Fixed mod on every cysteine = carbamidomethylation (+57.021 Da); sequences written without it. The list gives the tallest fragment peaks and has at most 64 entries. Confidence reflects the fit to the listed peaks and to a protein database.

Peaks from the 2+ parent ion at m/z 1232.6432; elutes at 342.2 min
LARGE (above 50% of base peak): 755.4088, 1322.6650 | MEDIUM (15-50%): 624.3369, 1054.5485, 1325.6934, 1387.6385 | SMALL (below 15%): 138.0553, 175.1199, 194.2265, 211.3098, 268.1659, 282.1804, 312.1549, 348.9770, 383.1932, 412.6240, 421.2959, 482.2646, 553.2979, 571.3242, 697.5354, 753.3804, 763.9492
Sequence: DPVAVAAVELLEQNLM[+15.9949]PSPGELR (prob. 0.90)
Theoretical neutral mass: 2463.2679 Da
Cleavages seen: 8 of 22
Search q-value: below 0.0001
Species: Toxoplasma gondii
Precursor neutral mass: 2463.272 Da
Peak identities: y_1 (175.1199), int. PVA (268.1659), b_3 (312.1549), b_4 (383.1932), b_5 (482.2646), b_6 (553.2979), y_5 (571.3242), b_7 (624.3369), y_7 (755.4088)

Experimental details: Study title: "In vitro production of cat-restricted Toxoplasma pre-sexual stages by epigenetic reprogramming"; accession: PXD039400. The study's record names Homo sapiens and Toxoplasma gondii RH. The protease here was trypsin. Recorded on Q Exactive HF.